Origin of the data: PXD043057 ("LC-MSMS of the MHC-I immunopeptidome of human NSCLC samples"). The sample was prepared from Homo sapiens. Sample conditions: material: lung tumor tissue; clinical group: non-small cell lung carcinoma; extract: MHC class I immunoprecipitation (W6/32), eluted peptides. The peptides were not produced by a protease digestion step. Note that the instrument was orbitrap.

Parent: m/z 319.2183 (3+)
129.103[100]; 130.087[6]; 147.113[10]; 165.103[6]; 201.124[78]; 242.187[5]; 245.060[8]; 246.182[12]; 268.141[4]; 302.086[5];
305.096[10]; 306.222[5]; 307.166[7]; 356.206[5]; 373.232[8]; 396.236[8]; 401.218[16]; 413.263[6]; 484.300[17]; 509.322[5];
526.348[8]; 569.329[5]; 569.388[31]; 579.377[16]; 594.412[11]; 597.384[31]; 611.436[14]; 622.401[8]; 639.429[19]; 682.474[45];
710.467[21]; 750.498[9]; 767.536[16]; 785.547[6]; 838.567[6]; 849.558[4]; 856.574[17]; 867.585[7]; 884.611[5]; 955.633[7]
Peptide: AQRKLLKV (90%); alternatively KARAVLAKV (10%)
PTMs: none | Chemical formula: C43H82N14O10 | Monoisotopic mass: 954.6338 Da | Precursor error: -0.8 ppm | Explained intensity: 32% | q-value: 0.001 | Protein match: INO80 complex subunit E (INO80E, Q8NBZ0) | Location: 39-46 | Protein's organism: Homo sapiens | Precursor neutral mass: 954.633 Da
Assigned peaks (first sequence): 246.18 (y2 +KV), 884.61 (y7), 356.21 (b3 +AQR), 484.30 (b4 +K), 597.38 (b5 +L), 710.47 (b6 +L), 838.57 (b7 +K), 867.59 (y7-NH3), 579.38 (b5-H2O), 569.39 (a5), 682.47 (a6)